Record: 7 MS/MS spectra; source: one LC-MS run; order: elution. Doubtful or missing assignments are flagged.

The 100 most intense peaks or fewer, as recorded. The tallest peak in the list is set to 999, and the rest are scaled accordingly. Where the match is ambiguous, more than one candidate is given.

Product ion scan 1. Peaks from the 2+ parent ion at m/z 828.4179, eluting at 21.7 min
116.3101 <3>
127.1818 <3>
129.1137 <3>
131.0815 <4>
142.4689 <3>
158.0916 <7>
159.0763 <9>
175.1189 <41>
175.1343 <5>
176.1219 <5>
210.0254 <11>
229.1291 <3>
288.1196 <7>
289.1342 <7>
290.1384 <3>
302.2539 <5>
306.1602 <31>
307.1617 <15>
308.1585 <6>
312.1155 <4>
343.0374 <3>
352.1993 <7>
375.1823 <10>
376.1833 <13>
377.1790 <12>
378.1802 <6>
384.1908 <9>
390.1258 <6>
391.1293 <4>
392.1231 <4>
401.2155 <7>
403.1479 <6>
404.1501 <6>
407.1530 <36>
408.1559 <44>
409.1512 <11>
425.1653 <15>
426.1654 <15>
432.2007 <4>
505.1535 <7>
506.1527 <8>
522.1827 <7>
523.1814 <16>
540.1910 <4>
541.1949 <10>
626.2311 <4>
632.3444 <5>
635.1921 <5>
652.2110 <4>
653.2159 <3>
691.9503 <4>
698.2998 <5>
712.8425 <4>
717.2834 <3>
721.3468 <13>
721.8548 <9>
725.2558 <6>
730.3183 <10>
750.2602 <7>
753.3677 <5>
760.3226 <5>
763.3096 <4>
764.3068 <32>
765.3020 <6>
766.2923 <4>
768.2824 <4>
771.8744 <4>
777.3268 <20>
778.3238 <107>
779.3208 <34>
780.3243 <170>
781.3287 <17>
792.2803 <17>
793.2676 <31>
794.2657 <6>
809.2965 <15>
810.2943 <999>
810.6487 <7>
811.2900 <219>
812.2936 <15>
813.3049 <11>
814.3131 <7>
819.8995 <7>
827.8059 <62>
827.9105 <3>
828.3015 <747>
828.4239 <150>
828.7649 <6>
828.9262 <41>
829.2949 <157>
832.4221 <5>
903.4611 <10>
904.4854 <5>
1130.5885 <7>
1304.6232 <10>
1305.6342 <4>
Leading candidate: unidentified

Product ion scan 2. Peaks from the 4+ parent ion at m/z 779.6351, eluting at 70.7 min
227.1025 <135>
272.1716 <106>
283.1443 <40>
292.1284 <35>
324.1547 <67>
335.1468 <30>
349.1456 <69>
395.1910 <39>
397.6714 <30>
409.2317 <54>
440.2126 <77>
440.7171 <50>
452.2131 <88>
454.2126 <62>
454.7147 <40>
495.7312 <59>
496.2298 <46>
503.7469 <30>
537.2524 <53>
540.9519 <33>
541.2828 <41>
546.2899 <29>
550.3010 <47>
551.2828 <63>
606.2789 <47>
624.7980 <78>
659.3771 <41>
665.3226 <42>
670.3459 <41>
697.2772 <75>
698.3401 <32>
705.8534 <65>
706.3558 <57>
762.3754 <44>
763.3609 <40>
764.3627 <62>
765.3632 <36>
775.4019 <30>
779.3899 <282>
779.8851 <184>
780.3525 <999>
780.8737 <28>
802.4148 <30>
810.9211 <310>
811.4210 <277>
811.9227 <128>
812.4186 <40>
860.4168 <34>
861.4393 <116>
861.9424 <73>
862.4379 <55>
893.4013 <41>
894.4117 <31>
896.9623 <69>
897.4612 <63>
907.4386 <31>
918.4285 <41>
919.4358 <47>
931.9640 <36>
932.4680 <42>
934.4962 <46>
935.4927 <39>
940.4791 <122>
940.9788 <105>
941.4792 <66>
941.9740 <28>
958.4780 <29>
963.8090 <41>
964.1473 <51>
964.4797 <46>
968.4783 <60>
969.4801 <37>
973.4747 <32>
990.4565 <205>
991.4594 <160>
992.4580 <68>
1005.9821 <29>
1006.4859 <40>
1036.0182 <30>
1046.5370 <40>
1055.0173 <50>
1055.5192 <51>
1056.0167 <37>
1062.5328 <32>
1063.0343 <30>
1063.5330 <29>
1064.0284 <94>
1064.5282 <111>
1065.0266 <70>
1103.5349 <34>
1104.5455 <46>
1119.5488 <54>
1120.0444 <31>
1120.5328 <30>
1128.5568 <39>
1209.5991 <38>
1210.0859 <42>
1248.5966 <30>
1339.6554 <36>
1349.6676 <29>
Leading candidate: NREHC[Carbamidomethyl]PIVNLDKLWSM[Oxidation]LPEGTMEQAK as its M+3 isotope, probability 90%
Elemental formula: C133H214N38O42S3
Explained intensity: 18%
Protein: Large ribosomal subunit protein uL15/eL18 domain-containing protein (Esi_0032_0042, D7FX12)
Organism: Ectocarpus siliculosus
Identified fragments: 990.4565 is y9, 991.4594 is y9 isotope, 697.2772 is b5, 349.1456 is b5++, 992.4580 is y9 2nd isotope, 454.2126 is b7++, 764.3627 is y7, 495.7312 is y9++, 537.2524 is b4, 496.2298 is y9++ isotope, 1104.5455 is y10 isotope, 932.4680 is b15++ isotope, 893.4013 is y8, 1006.4859 is b8, 454.7147 is b7++ isotope, 765.3632 is y7 isotope, 931.9640 is b15++, 1103.5349 is y10, 894.4117 is y8 isotope, 397.6714 is b6++, 503.7469 is b8++

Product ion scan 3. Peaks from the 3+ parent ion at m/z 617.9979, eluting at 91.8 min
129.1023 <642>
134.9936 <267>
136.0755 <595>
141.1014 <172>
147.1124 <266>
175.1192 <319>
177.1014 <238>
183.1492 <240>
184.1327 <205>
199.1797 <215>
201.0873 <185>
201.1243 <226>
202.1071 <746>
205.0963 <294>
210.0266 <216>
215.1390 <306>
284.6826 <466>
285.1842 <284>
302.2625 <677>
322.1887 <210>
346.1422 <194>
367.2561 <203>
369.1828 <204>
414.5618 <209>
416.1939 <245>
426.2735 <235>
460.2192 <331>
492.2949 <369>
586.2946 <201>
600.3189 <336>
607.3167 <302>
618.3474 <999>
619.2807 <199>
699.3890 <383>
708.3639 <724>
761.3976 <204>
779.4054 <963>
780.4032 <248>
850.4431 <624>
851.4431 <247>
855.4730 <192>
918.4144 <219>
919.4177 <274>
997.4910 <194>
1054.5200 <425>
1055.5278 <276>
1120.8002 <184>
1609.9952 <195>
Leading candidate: IC[Propionamide]QLAVVGFAATDLGFR, probability 70%
Identified fragments: 779.4054 is y7, 708.3639 is y6, 850.4431 is y8, 1054.5200 is y10, 699.3890 is b6, 492.2949 is y4, 600.3189 is b5, 175.1192 is y1, 607.3167 is y5, 1055.5278 is y10 isotope, 780.4032 is y7 isotope, 851.4431 is y8 isotope, 416.1939 is b3, 322.1887 is y2, 761.3976 is y7-H2O, 997.4910 is y9, 855.4730 is b8

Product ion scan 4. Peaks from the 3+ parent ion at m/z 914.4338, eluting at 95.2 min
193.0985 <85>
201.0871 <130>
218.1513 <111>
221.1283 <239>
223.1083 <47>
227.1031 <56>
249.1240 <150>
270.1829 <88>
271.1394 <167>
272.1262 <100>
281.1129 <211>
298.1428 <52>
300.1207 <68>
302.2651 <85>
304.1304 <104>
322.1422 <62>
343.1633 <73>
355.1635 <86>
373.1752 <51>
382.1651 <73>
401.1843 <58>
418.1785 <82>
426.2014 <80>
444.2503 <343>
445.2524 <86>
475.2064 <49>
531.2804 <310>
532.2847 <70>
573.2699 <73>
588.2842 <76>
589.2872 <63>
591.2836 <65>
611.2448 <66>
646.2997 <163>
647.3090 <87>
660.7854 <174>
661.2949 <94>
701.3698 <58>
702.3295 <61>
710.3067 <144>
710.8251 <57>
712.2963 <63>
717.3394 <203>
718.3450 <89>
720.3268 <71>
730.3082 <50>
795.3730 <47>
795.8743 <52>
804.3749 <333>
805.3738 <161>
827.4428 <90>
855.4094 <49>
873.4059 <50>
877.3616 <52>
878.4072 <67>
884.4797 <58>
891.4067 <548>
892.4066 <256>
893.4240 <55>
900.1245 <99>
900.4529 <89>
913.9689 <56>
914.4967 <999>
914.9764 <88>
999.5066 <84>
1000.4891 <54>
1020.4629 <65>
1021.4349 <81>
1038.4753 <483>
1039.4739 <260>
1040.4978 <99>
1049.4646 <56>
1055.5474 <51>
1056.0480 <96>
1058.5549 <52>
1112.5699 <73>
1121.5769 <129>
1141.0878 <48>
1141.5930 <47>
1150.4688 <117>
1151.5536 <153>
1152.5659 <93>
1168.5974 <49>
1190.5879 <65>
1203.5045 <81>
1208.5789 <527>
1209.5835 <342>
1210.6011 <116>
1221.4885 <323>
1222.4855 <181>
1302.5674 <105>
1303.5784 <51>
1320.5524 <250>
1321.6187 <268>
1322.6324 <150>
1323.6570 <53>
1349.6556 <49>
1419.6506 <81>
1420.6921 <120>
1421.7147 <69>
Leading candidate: AEATAFEGEDEAVVLGLFSSADSPEAK as its M+1 isotope, probability 99%
Elemental formula: C119H182N28O46
Explained intensity: 56%
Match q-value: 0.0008
Protein: Protein disulfide-isomerase (Pdi3, D7FM90)
Organism: Ectocarpus siliculosus
Identified fragments: 891.4067 is y9, 1208.5789 is y12, 1038.4753 is y10, 444.2503 is y4, 1209.5835 is y12 isotope, 804.3749 is y8, 1221.4885 is b12, 531.2804 is y5, 1039.4739 is y10 isotope, 892.4066 is y9 isotope, 1320.5524 is b13, 717.3394 is y7, 1222.4855 is b12 isotope, 646.2997 is y6, 805.3738 is y8 isotope, 1151.5536 is y11, 201.0871 is b2, 1150.4688 is b11, 218.1513 is y2, 1302.5674 is b13-H2O, 304.1304 is FSS-H2O internal, 272.1262 is b3, 1152.5659 is y11 isotope, 718.3450 is y7 isotope, 270.1829 is AVV internal, 647.3090 is y6 isotope, 445.2524 is y4 isotope, 355.1635 is b4-H2O, 1419.6506 is b14, 1021.4349 is y10-NH3, 1203.5045 is b12-H2O, 426.2014 is b5-H2O, 573.2699 is b6-H2O, 720.3268 is b7, 532.2847 is y5 isotope, 300.1207 is DSP internal, 591.2836 is b6, 1020.4629 is y10-H2O, 1190.5879 is y12-H2O, 322.1422 is FSS internal, 227.1031 is PE internal, 298.1428 is PEA internal, 373.1752 is b4, 1303.5784 is b13-H2O isotope, 873.4059 is y9-H2O

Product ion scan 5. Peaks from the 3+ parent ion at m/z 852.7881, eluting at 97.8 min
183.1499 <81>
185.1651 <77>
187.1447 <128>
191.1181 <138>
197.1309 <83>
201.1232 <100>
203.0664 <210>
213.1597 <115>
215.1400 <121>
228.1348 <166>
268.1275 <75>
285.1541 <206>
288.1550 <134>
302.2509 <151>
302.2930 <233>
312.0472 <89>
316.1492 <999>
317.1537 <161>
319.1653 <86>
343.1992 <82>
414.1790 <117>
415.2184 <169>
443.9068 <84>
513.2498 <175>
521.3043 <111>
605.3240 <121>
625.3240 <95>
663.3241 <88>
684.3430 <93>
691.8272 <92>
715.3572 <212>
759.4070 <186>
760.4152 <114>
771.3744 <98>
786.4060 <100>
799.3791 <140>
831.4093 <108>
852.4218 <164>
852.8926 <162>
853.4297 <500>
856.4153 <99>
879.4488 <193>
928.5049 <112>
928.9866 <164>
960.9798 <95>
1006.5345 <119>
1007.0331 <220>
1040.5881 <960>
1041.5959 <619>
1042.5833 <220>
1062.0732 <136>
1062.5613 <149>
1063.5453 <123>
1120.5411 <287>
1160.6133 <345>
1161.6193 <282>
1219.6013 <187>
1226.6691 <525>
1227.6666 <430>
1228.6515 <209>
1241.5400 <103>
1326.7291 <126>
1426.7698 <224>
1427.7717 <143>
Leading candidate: SDLVQGVVGSWTVWPLAHTINFK as its M+2 isotope, probability 90%
Elemental formula: C120H180N30O32
Explained intensity: 54%
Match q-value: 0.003
Protein: Uncharacterized protein (Esi_0010_0105, D8LC10)
Organism: Ectocarpus siliculosus
Identified fragments: 316.1492 is b3, 1040.5881 is y9, 1041.5959 is y9 isotope, 1226.6691 is y10, 1227.6666 is y10 isotope, 1426.7698 is y12, 1007.0331 is y18++ isotope, 203.0664 is b2, 285.1541 is VQG internal, 759.4070 is y6, 415.2184 is b4, 228.1348 is VQ internal, 317.1537 is b3 isotope, 1427.7717 is y12 isotope, 1062.0732 is y19-NH3++, 288.1550 is a3, 187.1447 is TI-CO internal, 605.3240 is y5-NH3, 215.1400 is TI internal, 1006.5345 is y18++, 213.1597 is LV internal, 760.4152 is y6 isotope, 928.5049 is y16++, 521.3043 is y4, 201.1232 is TV internal, 343.1992 is VVGS internal, 185.1651 is LV-CO internal

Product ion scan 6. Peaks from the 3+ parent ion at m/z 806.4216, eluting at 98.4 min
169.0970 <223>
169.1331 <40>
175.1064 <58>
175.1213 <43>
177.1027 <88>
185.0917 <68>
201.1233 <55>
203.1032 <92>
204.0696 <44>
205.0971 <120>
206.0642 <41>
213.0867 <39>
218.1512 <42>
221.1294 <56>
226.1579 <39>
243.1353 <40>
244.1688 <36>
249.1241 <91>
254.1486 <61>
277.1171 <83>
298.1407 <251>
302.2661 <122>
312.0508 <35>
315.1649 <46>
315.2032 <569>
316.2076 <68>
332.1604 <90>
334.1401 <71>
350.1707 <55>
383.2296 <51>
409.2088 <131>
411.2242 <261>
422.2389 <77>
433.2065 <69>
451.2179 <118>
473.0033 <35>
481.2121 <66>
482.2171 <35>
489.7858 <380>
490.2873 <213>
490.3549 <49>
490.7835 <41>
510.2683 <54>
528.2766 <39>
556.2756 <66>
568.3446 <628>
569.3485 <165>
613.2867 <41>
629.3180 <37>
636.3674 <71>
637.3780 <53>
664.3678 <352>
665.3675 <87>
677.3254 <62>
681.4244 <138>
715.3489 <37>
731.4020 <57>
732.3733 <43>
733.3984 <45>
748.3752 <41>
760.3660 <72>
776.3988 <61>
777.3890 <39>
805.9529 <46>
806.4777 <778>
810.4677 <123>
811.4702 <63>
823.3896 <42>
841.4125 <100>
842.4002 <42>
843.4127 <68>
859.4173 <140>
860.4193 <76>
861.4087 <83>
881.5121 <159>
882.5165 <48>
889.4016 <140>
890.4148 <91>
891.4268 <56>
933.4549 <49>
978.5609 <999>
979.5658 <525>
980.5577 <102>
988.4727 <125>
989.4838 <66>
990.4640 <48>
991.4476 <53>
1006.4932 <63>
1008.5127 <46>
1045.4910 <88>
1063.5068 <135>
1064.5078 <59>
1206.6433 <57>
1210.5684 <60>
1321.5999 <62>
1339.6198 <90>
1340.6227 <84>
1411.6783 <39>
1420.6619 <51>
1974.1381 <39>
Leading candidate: TTFTPDPVFGFEVPAELPGVPAK as its M+1 isotope, probability 99%
Elemental formula: C115H170N24O33
Explained intensity: 68%
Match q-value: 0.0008
Protein: phosphoenolpyruvate carboxykinase (ATP) (Esi_0035_0144, D7FYY3)
Organism: Ectocarpus siliculosus
Identified fragments: 978.5609 is y10, 568.3446 is y6, 315.2032 is y3, 979.5658 is y10 isotope, 489.7858 is y10++, 411.2242 is PAEL internal, 298.1407 is PAE internal, 169.0970 is PA internal, 490.2873 is y10++ isotope, 569.3485 is y6 isotope, 881.5121 is y9, 859.4173 is b8, 681.4244 is y7, 1063.5068 is b10, 409.2088 is PDPV internal, 988.4727 is b9-H2O, 810.4677 is y8, 205.0971 is FG internal, 451.2179 is b4, 841.4125 is b8-H2O, 203.1032 is b2, 249.1241 is TF internal, 332.1604 is b3-H2O, 1339.6198 is b12, 1045.4910 is b10-H2O, 177.1027 is FG-CO internal, 1340.6227 is b12 isotope, 277.1171 is FE internal, 422.2389 is PGVPA internal, 860.4193 is b8 isotope, 760.3660 is b7, 334.1401 is GFE internal, 433.2065 is b4-H2O, 185.0917 is b2-H2O, 316.2076 is y3 isotope, 989.4838 is b9-H2O isotope, 556.2756 is PDPVF internal, 1006.4932 is b9, 811.4702 is y8 isotope, 1321.5999 is b12-H2O, 677.3254 is PVFGFE internal, 254.1486 is PGV internal, 1210.5684 is b11, 1064.5078 is b10 isotope, 175.1064 is a2, 221.1294 is TF-CO internal, 201.1233 is y2-NH3, 350.1707 is b3, 1420.6619 is b13-H2O, 882.5165 is y9 isotope, 218.1512 is y2, 243.1353 is EL internal, 213.0867 is PD internal

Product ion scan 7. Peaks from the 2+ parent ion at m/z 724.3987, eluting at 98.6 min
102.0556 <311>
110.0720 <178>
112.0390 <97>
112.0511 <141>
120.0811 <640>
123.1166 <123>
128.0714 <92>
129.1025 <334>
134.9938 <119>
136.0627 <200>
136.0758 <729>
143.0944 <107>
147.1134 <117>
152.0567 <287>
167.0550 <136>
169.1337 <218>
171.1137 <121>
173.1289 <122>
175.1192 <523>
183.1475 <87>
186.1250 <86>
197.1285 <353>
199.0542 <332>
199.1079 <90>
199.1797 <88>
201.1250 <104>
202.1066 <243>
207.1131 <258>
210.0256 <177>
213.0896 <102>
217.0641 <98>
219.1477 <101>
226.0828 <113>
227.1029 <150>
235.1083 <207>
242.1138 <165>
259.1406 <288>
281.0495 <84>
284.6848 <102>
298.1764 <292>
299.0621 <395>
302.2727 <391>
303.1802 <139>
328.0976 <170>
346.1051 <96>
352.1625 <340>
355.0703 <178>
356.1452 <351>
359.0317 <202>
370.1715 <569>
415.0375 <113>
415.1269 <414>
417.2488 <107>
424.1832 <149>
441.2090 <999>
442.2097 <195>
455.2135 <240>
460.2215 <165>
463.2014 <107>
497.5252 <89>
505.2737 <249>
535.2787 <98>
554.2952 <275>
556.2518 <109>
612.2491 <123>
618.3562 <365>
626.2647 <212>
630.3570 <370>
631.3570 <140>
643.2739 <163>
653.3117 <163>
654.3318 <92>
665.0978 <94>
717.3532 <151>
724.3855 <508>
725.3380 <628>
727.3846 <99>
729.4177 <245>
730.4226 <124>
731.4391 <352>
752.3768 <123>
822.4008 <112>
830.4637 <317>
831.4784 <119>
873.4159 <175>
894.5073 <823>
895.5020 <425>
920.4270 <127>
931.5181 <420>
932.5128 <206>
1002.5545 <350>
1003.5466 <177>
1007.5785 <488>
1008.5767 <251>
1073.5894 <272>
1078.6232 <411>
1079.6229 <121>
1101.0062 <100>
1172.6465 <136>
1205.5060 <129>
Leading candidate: [Formyl]-VNQALYLITTGAR, probability 90%
Elemental formula: C64H106N18O20
Explained intensity: 32%
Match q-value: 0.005
Protein: Small ribosomal subunit protein uS7 domain-containing protein (Esi_0046_0090, D7G1X8)
Organism: Ectocarpus siliculosus
Identified fragments: 441.2090 is b4, 894.5073 is y8, 136.0758 is immonium Y, 370.1715 is b3, 175.1192 is y1, 1007.5785 is y9, 1078.6232 is y10, 618.3562 is y6, 731.4391 is y7, 352.1625 is b3-H2O, 554.2952 is b5, 1008.5767 is y9 isotope, 505.2737 is y5, 442.2097 is b4 isotope, 242.1138 is b2, 717.3532 is b6, 424.1832 is b4-NH3, 303.1802 is y3, 1079.6229 is y10 isotope, 128.0714 is b1

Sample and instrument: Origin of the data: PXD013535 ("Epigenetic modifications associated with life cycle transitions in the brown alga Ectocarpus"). Taxonomy: Ectocarpus siliculosus. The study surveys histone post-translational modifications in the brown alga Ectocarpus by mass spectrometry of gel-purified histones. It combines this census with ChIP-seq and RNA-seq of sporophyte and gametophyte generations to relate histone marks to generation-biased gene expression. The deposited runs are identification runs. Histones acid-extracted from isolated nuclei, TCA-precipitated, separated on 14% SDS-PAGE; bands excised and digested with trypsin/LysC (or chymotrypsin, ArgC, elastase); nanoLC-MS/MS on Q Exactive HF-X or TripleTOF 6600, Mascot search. The sample: strain: Ec32; material: histones from isolated nuclei; extract: acid-extracted histones, SDS-PAGE gel band, protease digest. Peptides were generated by digestion with trypsin. Fragmentation was carried out by HCD, with Q Exactive HF-X as the instrument.